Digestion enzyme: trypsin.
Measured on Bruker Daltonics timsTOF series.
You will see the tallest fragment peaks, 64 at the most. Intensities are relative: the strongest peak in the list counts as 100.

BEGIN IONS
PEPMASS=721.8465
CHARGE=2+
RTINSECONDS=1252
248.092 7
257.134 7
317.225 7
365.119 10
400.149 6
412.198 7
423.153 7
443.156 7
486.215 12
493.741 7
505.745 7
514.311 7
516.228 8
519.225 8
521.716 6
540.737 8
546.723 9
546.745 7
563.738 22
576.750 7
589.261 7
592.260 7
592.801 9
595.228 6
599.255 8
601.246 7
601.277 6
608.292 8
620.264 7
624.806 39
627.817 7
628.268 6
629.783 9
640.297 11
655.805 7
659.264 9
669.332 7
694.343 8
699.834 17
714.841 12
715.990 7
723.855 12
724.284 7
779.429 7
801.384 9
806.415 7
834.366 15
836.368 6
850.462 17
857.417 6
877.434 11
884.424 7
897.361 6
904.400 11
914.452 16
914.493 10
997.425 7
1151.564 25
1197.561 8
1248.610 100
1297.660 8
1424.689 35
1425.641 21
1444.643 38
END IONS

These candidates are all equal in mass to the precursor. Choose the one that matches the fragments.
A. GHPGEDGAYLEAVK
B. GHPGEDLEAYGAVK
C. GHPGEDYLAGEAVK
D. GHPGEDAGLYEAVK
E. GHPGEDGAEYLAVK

It's D: GHPGEDAGLYEAVK. Matched b and y ions per candidate: 7 for A, 6 for B, 7 for C, 9 for D and 6 for E.

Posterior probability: 99%
Peak assignments:
779.429,y7+
850.462,y8+
1151.564,y11+
1248.610,y12+
624.806,y12++
834.366,b9+
997.425,b10+
563.738,b11++
599.255,b12++